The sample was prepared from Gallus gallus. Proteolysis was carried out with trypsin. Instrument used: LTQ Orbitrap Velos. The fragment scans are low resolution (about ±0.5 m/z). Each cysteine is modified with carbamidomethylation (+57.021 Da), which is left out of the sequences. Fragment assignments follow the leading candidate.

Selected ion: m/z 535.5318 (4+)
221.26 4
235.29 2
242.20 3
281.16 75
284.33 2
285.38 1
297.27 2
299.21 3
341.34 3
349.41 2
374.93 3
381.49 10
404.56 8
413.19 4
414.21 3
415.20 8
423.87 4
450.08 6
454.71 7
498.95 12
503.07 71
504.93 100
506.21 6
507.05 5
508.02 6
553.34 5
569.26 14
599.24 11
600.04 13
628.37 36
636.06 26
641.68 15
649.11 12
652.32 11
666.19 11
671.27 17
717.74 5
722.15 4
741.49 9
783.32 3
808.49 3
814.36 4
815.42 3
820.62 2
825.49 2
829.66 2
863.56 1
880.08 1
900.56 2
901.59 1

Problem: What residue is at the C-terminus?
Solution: Lysine, symbol K.

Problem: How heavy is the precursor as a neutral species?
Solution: The expression (m/z − 1.00728) × 4 evaluates to 2138.098 Da.

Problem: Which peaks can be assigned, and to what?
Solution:
381.49 y3
569.26 y5
825.49 y7
636.06 y12++
504.93 y14+++
652.32 y18+++
671.27 y19+++
628.37 b6
741.49 b7
722.15 b14++
808.49 y7-NH3
649.11 b13-H2O++

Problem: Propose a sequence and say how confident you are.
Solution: KGDIVDIKGMGTVQQGMPHK
Estimated confidence: near certain

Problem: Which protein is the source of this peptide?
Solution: Large ribosomal subunit protein eL21 (RPL21, R4GIQ2), residues 36 to 55.

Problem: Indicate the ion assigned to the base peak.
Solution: m/z 504.93 is y14+++: the last 14 residues (IKGMGTVQQGMPHK), charge 3+.

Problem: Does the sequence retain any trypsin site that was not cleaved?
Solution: The count is 2, after K1 and K8.

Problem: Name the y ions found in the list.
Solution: y3, y5, y7, y12, y14, y18 and y19.